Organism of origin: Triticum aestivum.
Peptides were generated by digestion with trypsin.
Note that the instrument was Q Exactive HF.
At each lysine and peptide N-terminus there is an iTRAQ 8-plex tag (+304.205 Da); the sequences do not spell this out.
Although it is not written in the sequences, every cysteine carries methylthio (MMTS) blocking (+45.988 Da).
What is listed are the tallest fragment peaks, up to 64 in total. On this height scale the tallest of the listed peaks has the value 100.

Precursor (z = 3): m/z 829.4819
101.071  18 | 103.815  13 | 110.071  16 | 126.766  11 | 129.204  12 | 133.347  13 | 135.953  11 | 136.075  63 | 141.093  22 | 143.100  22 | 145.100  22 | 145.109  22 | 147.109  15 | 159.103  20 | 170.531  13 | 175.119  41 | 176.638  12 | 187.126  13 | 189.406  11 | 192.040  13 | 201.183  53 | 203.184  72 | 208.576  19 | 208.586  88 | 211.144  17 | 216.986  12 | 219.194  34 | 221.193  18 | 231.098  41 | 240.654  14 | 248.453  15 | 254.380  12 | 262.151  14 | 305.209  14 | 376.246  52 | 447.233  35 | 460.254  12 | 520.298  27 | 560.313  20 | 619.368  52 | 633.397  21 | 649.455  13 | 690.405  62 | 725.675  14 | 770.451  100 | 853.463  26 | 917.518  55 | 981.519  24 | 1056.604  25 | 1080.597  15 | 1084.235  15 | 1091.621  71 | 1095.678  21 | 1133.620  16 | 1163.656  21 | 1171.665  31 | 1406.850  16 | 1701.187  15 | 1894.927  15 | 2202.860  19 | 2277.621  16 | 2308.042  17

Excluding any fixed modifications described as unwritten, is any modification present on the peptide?
No modification to report.

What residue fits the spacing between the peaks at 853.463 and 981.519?
gap=128.056; residue=glutamine (Q); residue mass=128.059

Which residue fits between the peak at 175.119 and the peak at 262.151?
gap=87.032; residue=serine (S); residue mass=87.032

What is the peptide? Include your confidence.
1) ASGVAYQVGKFPLLANSR, 0.99

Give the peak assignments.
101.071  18 imm. Q | 103.815  13 ? | 110.071  16 ? | 126.766  11 ? | 129.204  12 ? | 133.347  13 ? | 135.953  11 ? | 136.075  63 imm. Y | 141.093  22 ? | 143.100  22 ? | 145.100  22 ? | 145.109  22 ? | 147.109  15 ? | 159.103  20 ? | 170.531  13 ? | 175.119  41 y1+ | 176.638  12 ? | 187.126  13 ? | 189.406  11 ? | 192.040  13 ? | 201.183  53 ? | 203.184  72 ? | 208.576  19 ? | 208.586  88 ? | 211.144  17 ? | 216.986  12 ? | 219.194  34 ? | 221.193  18 ? | 231.098  41 ? | 240.654  14 ? | 248.453  15 ? | 254.380  12 ? | 262.151  14 y2+ | 305.209  14 cleaved tag | 376.246  52 b1+ | 447.233  35 y4+ | 460.254  12 ? | 520.298  27 b3+ | 560.313  20 y5+ | 619.368  52 b4+ | 633.397  21 ? | 649.455  13 ? | 690.405  62 b5+ | 725.675  14 ? | 770.451  100 y7+ | 853.463  26 b6+ | 917.518  55 y8+ | 981.519  24 b7+ | 1056.604  25 ? | 1080.597  15 b8+ | 1084.235  15 ? | 1091.621  71 ? | 1095.678  21 ? | 1133.620  16 ? | 1163.656  21 ? | 1171.665  31 ? | 1406.850  16 y10+ | 1701.187  15 ? | 1894.927  15 ? | 2202.860  19 ? | 2277.621  16 ? | 2308.042  17 ?

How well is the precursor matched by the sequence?
Using the theoretical m/z of 829.4828, one obtains an error of -1.1 ppm.

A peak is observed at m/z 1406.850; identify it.
The peak at m/z 1406.850 is assigned to y10+, which represents the last 10 residues (GKFPLLANSR), charge 1+.

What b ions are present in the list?
b1, b3, b4, b5, b6, b7 and b8.